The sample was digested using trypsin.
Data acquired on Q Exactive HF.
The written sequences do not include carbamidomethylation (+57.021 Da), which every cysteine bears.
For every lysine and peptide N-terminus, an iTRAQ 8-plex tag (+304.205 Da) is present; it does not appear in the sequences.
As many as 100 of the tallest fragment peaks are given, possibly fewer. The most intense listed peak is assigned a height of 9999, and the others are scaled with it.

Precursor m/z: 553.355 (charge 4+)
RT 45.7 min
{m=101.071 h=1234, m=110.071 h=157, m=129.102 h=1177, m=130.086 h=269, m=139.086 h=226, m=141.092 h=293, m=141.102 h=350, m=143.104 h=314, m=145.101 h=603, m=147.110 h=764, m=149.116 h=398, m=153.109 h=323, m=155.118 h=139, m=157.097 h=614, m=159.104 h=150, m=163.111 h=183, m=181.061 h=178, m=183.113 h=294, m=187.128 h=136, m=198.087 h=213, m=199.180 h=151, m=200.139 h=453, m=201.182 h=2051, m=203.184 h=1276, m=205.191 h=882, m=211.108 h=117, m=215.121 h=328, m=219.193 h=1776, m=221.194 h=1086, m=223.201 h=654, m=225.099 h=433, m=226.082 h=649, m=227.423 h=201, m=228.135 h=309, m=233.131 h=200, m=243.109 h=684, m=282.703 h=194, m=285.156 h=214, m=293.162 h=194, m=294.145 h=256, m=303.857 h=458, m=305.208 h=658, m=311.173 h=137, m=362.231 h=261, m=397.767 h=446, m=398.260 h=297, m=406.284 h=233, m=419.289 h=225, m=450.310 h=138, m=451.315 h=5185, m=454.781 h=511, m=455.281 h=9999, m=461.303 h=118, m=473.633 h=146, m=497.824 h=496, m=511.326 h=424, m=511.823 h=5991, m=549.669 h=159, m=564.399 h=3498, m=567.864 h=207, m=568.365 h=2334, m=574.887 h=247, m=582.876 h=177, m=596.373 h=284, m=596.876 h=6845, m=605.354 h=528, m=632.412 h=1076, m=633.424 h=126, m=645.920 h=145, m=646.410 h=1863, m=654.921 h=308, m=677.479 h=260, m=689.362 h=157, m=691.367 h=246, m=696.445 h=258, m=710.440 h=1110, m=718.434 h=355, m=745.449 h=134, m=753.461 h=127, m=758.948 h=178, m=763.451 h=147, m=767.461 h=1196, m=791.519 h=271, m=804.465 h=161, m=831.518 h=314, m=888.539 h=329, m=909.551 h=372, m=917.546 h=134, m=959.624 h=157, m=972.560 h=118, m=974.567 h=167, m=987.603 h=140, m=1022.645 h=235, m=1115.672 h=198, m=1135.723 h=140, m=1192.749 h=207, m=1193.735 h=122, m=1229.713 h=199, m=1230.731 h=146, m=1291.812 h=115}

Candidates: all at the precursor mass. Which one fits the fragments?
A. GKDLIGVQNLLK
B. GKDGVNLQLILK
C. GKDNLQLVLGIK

Option: A; peptide: GKDLIGVQNLLK.

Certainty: 0.99
Assigned peaks:
m/z 101.071: imm(Q)
m/z 129.102: internal-GV-28
m/z 157.097: internal-GV
m/z 200.139: internal-VQ-28
m/z 228.135: internal-VQ
m/z 243.109: internal-QN
m/z 282.703: y2^2
m/z 285.156: internal-GVQ
m/z 305.208: cleaved tag
m/z 362.231: b1
m/z 397.767: b2^2
m/z 451.315: y1
m/z 455.281: b3^2
m/z 511.823: b4^2
m/z 564.399: y2
m/z 568.365: b5^2
m/z 596.876: b6^2
m/z 646.410: b7^2
m/z 677.479: y3
m/z 710.440: b8^2
m/z 758.948: b9-17^2
m/z 767.461: b9^2
m/z 791.519: y4
m/z 909.551: b3
m/z 1022.645: b4
m/z 1135.723: b5
m/z 1192.749: b6
m/z 1291.812: b7